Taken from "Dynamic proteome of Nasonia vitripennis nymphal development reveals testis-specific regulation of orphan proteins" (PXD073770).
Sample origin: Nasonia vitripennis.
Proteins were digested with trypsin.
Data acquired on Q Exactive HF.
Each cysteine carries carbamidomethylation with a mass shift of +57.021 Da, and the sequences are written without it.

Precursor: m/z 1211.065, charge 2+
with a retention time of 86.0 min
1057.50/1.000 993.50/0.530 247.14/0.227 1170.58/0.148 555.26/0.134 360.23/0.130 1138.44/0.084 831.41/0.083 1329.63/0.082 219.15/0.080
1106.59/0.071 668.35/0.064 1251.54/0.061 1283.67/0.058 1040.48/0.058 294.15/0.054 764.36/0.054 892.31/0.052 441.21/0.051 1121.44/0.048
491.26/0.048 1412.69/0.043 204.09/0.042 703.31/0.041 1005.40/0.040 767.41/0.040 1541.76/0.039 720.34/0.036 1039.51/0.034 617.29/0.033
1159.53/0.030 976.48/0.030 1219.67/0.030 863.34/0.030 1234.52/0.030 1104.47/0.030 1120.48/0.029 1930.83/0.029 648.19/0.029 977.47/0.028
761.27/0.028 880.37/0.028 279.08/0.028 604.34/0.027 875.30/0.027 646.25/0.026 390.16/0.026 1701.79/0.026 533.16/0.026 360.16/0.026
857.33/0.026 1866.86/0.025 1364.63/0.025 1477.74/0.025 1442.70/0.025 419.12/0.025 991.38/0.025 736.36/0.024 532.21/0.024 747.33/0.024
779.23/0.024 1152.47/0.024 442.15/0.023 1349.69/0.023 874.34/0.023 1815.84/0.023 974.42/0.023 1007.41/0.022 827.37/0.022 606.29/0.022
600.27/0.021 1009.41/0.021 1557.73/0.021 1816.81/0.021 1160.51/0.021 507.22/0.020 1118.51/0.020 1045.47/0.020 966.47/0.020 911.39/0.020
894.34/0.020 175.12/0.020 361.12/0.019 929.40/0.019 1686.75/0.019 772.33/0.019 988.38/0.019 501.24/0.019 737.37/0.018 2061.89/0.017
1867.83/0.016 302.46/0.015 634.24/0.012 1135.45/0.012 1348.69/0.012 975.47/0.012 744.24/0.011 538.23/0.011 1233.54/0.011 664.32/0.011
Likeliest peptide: VFIMDNCEELIPEYLNFM[Oxidation]K (prob. 0.99)
PTMs: oxidation on M18; Chemical formula: C109H165N23O33S3; Monoisotopic mass: 2420.1102 Da; Backbone bonds with an ion: 15 of 18; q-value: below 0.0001; Taxon: Nasonia vitripennis; Precursor neutral mass: 2420.115 Da
Annotated peaks:
* 1057.50 = y(8)
* 993.50 = y(8)-CH4SO
* 247.14 = b(2)
* 1170.58 = y(9)
* 555.26 = y(4)
* 360.23 = b(3)
* 1138.44 = b(9)
* 831.41 = y(6)
* 219.15 = a(2)
* 1106.59 = y(9)-CH4SO
* 668.35 = y(5)
* 1251.54 = b(10)
* 1283.67 = y(10)
* 1040.48 = y(8)-NH3
* 294.15 = y(2)
* 764.36 = int. PEYLNF
* 441.21 = y(3)
* 1121.44 = b(9)-NH3
* 491.26 = b(4)
* 1412.69 = y(11)
* 703.31 = b(6)-NH3
* 767.41 = y(6)-CH4SO
* 1541.76 = y(12)
* 720.34 = b(6)
* 617.29 = int. PEYLN
* 1219.67 = y(10)-CH4SO
* 863.34 = b(7)-NH3
* 1234.52 = b(10)-NH3
* 1930.83 = y(15)
* 880.37 = b(7)
* 604.34 = y(5)-CH4SO
* 390.16 = int. PEY
* 1701.79 = y(13)
* 533.16 = int. NCEE
* 360.16 = int. IMD
* 1866.86 = b(15)
* 1364.63 = b(11)
* 419.12 = int. CEE
* 991.38 = b(8)-H2O
* 532.21 = int. CEEL
* 1815.84 = y(14)
* 606.29 = b(5)
* 1009.41 = b(8)
* 507.22 = int. FIMD
* 361.12 = int. MDN
* 2061.89 = y(16)
* 538.23 = y(4)-NH3
* 1233.54 = b(10)-H2O